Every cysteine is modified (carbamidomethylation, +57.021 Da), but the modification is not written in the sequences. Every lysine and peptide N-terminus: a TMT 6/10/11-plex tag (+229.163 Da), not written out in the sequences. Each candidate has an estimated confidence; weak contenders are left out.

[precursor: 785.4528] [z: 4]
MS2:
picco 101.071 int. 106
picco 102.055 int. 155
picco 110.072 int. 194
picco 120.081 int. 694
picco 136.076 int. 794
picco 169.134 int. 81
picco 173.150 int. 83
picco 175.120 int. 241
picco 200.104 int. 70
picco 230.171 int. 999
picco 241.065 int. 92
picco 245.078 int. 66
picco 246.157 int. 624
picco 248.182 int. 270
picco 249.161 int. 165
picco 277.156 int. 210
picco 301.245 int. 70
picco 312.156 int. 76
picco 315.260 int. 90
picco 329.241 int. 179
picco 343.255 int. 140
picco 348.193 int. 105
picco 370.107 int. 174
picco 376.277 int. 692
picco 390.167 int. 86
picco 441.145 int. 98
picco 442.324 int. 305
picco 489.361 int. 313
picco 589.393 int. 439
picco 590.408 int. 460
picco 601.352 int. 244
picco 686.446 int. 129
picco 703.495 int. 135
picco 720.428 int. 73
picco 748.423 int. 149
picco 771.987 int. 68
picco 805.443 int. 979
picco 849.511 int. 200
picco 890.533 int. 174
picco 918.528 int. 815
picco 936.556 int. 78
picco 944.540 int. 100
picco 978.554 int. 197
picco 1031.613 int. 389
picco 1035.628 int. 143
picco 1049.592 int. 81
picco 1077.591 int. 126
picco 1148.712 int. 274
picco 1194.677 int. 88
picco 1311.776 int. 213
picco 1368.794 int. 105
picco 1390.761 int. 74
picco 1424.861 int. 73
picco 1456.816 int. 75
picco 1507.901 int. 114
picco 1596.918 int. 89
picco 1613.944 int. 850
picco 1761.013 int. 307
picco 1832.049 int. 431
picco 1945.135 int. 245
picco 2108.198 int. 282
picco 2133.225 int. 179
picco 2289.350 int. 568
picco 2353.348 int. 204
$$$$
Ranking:
1. IGSGGFGLIYLAFPTNKPEKDAR - 99%
Calculated monoisotopic mass: 3137.7846 Da
Precursor mass error: -0.8 ppm
Share of listed intensity explained: 58%
Bond coverage: 13 of 22
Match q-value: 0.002
Protein match: Serine/threonine-protein kinase VRK2 (VRK2, Q86Y07)
Residues: 35-57
Taxon: Homo sapiens
Observed mass: 3137.782 Da
Peak annotations: 102.055 immonium E, 120.081 immonium F, 136.076 immonium Y, 175.120 y1, 230.171 whole tag, 246.157 y2, 249.161 internal IY-28, 277.156 internal IY, 315.260 a1, 343.255 b1, 348.193 internal YLA, 601.352 b5, 720.428 a6, 748.423 b6, 805.443 b7, 890.533 a8, 918.528 b8, 944.540 y6, 1031.613 b9, 1194.677 b10, 1596.918 y10-17, 1613.944 y10, 1761.013 y11, 1832.049 y12, 1945.135 y13, 2108.198 y14

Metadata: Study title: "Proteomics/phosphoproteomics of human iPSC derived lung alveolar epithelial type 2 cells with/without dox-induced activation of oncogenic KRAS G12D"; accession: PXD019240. In terms of species, the sample is from Homo sapiens. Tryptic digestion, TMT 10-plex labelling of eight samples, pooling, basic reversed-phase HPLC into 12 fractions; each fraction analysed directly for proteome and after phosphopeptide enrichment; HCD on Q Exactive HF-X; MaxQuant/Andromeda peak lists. Conditions of this sample: strain: iPSC line with NKX2-1 GFP and SFTPC tdTomato reporters; material: iPSC-derived alveolar epithelial type 2 cells; genotype: doxycycline-inducible KRAS G12D in AAVS1; extract: whole proteome; tmt mix: doxycycline vs vehicle. The peptides come from proteins digested with trypsin. MS/MS acquired on Q Exactive HF-X. Multiply charged fragments may be listed at their singly charged m/z, since the data were charge-deconvoluted.